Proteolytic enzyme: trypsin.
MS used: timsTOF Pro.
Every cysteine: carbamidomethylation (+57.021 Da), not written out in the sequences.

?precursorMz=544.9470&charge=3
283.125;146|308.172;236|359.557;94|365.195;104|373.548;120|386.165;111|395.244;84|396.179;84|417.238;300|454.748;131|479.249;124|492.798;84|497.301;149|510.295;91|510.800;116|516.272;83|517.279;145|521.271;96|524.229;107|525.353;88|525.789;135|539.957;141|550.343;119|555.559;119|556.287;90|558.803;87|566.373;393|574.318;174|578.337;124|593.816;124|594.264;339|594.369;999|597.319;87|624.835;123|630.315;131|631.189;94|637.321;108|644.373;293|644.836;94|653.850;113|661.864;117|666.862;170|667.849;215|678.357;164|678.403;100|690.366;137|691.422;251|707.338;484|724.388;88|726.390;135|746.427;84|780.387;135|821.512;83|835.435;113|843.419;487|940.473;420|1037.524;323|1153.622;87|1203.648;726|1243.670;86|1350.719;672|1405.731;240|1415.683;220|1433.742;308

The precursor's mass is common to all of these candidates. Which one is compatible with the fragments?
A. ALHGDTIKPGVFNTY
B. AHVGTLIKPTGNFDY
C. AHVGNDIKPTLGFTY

Option C. Compare the matched b and y ions: 3 for A, 3 for B and 10 for C.

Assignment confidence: confident, 99%
Interpreted peaks: y2 = 283.125, y14+++ = 521.271, b3 = 308.172, b4 = 365.195, b6 = 594.264, b7 = 707.338, b8 = 835.435, b10++ = 517.279, b12 = 1203.648, b13 = 1350.719, b14++ = 726.390, y7-H2O = 780.387, y8-H2O++ = 454.748, b12-NH3++ = 593.816, b13-H2O++ = 666.862, b14-H2O = 1433.742, internal VGND = 386.165